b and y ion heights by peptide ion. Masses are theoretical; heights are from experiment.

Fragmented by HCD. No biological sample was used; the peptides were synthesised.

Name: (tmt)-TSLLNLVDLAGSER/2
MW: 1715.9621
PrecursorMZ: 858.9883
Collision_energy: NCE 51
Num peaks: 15
175.119 859 y(1)
304.162 100 y(2)
331.218 639 b(1)
391.194 50 y(3)
418.250 999 b(2)
448.215 90 y(4)
519.252 90 y(5)
531.334 749 b(3)
632.336 380 y(6)
644.418 390 b(4)
747.363 30 y(7)
758.461 460 b(5)
846.432 20 y(8)
871.545 50 b(6)
1085.640 20 b(8)

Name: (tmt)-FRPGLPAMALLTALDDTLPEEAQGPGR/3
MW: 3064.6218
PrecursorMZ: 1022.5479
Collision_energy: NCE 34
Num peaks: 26
175.119 20 y(1)
329.193 40 y(3)
386.215 220 y(4)
484.798 30 b(7)^2+
533.340 30 b(2)
550.318 170 b(8)^2+
585.836 639 b(9)^2+
642.378 999 b(10)^2+
698.920 669 b(11)^2+
749.444 500 b(12)^2+
784.963 280 b(13)^2+
800.498 40 b(5)
841.505 110 b(14)^2+
899.018 270 b(15)^2+
940.448 40 y(9)
956.532 340 b(16)^2+
968.588 30 b(7)
1007.056 170 b(17)^2+
1053.532 10 y(10)
1063.598 80 b(18)^2+
1099.628 40 b(8)
1170.666 100 b(9)
1283.750 110 b(10)
1384.634 10 y(13)
1396.834 70 b(11)
1497.881 30 b(12)

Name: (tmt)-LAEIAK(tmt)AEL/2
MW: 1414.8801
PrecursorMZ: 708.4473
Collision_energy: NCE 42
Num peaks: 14
132.102 60 y(1)
343.254 829 b(1)
414.291 569 b(2)
542.860 230 b(6)^2+
543.334 999 b(3)
578.379 110 b(7)^2+
642.900 160 b(8)^2+
656.418 509 b(4)
689.440 200 y(4)
727.455 370 b(5)
760.477 370 y(5)
873.561 120 y(6)
1002.603 90 y(7)
1073.640 190 y(8)

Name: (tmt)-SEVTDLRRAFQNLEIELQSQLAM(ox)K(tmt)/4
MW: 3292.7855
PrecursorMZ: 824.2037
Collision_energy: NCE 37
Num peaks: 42
262.159 40 y(2)^2+
297.678 90 y(3)^2+
317.202 30 b(1)
354.220 40 y(4)^2+
376.276 460 y(1)
418.249 20 y(5)^2+
446.245 70 b(2)
523.311 310 y(2)
545.313 50 b(3)
549.632 50 b(12)^3+
587.327 40 b(13)^3+
593.841 20 b(8)^2+
594.348 569 y(3)
629.359 10 b(9)^2+
630.341 300 b(14)^3+
646.361 20 b(4)
668.035 100 b(15)^3+
702.893 20 b(10)^2+
707.432 260 y(4)
711.050 549 b(16)^3+
748.744 200 b(17)^3+
761.388 999 b(5)
791.431 410 b(18)^3+
807.448 40 y(18)^3+
820.441 270 b(19)^3+
835.491 70 y(5)
845.142 80 y(19)^3+
863.127 390 b(20)^3+
880.486 40 b(13)^2+
900.822 130 b(21)^3+
922.523 180 y(6)
924.501 100 b(22)^3+
945.008 220 b(14)^2+
945.514 190 y(14)^2+
973.513 20 b(23)^3+
1001.550 50 b(15)^2+
1050.582 50 y(7)
1066.071 400 b(16)^2+
1122.613 120 b(17)^2+
1186.642 160 b(18)^2+
1230.158 90 b(19)^2+
1294.188 100 b(20)^2+

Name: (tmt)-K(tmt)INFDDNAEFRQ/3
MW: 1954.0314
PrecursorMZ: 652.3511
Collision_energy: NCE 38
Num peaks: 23
147.076 230 y(1)
294.218 430 b(1)^2+
303.178 60 y(2)
350.760 170 b(2)^2+
407.781 450 b(3)^2+
450.246 739 y(3)
481.315 100 b(4)^2+
538.829 729 b(5)^2+
579.289 50 y(4)
587.428 110 b(1)
596.342 999 b(6)^2+
650.326 130 y(5)
653.364 899 b(7)^2+
688.882 509 b(8)^2+
700.512 30 b(2)
753.404 709 b(9)^2+
764.369 539 y(6)
826.938 130 b(10)^2+
879.396 310 y(7)
994.422 110 y(8)
1141.491 80 y(9)
1255.534 80 y(10)
1368.618 60 y(11)

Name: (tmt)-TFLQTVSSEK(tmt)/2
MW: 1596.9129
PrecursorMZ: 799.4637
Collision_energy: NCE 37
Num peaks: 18
331.218 909 b(1)
376.276 789 y(1)
478.286 999 b(2)
505.318 240 y(2)
591.370 739 b(3)
592.350 539 y(3)
679.382 899 y(4)
719.429 749 b(4)
778.451 450 y(5)
820.477 569 b(5)
879.498 539 y(6)
919.545 300 b(6)
1006.577 160 b(7)
1007.557 450 y(7)
1093.609 50 b(8)
1120.641 230 y(8)
1222.652 100 b(9)
1267.710 190 y(9)

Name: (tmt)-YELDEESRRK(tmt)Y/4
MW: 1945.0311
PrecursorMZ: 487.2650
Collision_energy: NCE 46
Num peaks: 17
182.081 40 y(1)
313.529 90 y(5)^3+
348.224 30 y(3)^2+
356.543 30 y(6)^3+
393.234 729 b(1)
399.558 50 y(7)^3+
469.790 40 y(5)^2+
522.276 999 b(2)
539.339 170 y(2)
598.833 50 y(7)^2+
626.306 20 b(8)^2+
635.360 160 b(3)
695.440 20 y(3)
704.357 60 b(9)^2+
712.888 40 y(9)^2+
750.387 360 b(4)
879.430 50 b(5)

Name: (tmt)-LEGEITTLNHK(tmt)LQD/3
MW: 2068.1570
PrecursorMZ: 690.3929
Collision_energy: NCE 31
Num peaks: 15
343.254 312 b(1)
435.256 968 y(5)^2+
492.277 655 y(6)^2+
599.343 343 y(8)^2+
658.361 843 b(4)
669.367 843 b(10)^2+
732.445 999 y(4)
771.445 531 b(5)
847.996 281 b(11)^2+
869.504 780 y(5)
872.493 468 b(6)
973.540 500 b(7)
983.547 780 y(6)
1086.624 219 b(8)
1200.667 624 b(9)

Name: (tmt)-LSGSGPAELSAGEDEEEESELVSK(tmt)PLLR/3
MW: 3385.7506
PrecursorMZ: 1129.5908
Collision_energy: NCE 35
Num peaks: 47
175.119 310 y(1)
288.203 60 y(2)
343.254 330 b(1)
401.287 30 y(3)
428.303 60 y(5)^2+
430.286 200 b(2)
471.819 170 y(6)^2+
487.308 140 b(3)
498.340 609 y(4)
574.340 300 b(4)
577.895 190 y(8)^2+
631.361 549 b(5)
642.416 70 y(9)^2+
685.932 240 y(10)^2+
728.414 30 b(6)
750.453 180 y(11)^2+
799.451 430 b(7)
814.975 160 y(12)^2+
855.598 140 y(5)
879.496 120 y(13)^2+
928.494 999 b(8)
942.630 539 y(6)
944.017 290 y(14)^2+
1001.531 140 y(15)^2+
1041.578 410 b(9)
1066.052 40 y(16)^2+
1094.563 160 y(17)^2+
1128.610 360 b(10)
1154.782 300 y(8)
1173.597 150 y(19)^2+
1199.647 290 b(11)
1230.139 120 y(20)^2+
1256.668 110 b(12)
1283.825 160 y(9)
1330.179 20 y(22)^2+
1370.857 320 y(10)
1378.706 70 y(23)^2+
1385.711 150 b(13)
1450.732 40 y(25)^2+
1499.899 210 y(11)
1500.738 230 b(14)
1522.759 120 y(27)^2+
1550.285 40 b(26)^2+
1606.827 170 b(27)^2+
1628.942 170 y(12)
1757.985 120 y(13)
1887.027 80 y(14)

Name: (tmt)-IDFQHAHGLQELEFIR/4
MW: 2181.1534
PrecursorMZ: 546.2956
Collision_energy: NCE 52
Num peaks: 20
175.119 579 y(1)
288.203 140 y(2)
343.254 190 b(1)
360.193 30 b(7)^3+
435.271 320 y(3)
435.737 290 b(5)^2+
458.281 999 b(2)
471.256 120 b(6)^2+
539.785 70 b(7)^2+
540.289 30 b(12)^3+
564.314 280 y(4)
568.296 150 b(8)^2+
605.350 350 b(3)
624.838 10 b(9)^2+
677.398 110 y(5)
733.408 799 b(4)
789.413 10 y(13)^2+
806.441 40 y(6)
870.467 190 b(5)
941.504 120 b(6)

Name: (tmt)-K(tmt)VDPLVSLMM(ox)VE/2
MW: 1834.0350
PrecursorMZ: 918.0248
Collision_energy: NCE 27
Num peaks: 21
247.129 20 y(2)
394.164 190 y(3)
525.205 110 y(4)
555.868 210 b(6)^2+
587.428 40 b(1)
599.384 230 b(7)^2+
638.289 30 y(5)
655.926 460 b(8)^2+
686.497 40 b(2)
721.446 619 b(9)^2+
725.321 60 y(6)
794.964 999 b(10)^2+
801.523 470 b(3)
824.389 10 y(7)
844.498 440 b(11)^2+
1011.660 60 b(5)
1034.526 100 y(9)
1110.729 200 b(6)
1197.761 70 b(7)
1310.845 80 b(8)
1441.885 70 b(9)

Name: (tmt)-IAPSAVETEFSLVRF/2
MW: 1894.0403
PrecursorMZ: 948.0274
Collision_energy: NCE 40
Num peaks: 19
322.187 60 y(2)
343.254 999 b(1)
414.291 559 b(2)
421.256 40 y(3)
511.344 10 b(3)
534.340 30 y(4)
598.376 70 b(4)
621.372 110 y(5)
669.413 220 b(5)
897.524 100 b(7)
998.531 120 y(8)
1127.615 80 b(9)
1226.642 30 y(10)
1297.679 20 y(11)
1361.715 20 b(11)
1384.711 20 y(12)
1481.763 100 y(13)
1552.801 60 y(14)
1573.867 10 b(13)

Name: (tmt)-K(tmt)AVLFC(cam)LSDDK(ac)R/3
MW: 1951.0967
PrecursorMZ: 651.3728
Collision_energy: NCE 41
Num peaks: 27
175.119 190 y(1)
294.218 130 b(1)^2+
329.736 380 b(2)^2+
345.224 999 y(2)
379.270 549 b(3)^2+
435.812 370 b(4)^2+
460.251 180 y(3)
509.347 210 b(5)^2+
575.278 20 y(4)
587.428 70 b(1)
589.362 170 b(6)^2+
645.904 40 b(7)^2+
658.465 90 b(2)
662.310 140 y(5)
689.420 20 b(8)^2+
746.934 30 b(9)^2+
757.534 80 b(3)
775.394 90 y(6)
804.447 50 b(10)^2+
870.618 60 b(4)
889.500 10 b(11)^2+
935.425 80 y(7)
1017.686 30 b(5)
1082.494 80 y(8)
1195.578 60 y(9)
1294.646 20 y(10)
1365.683 30 y(11)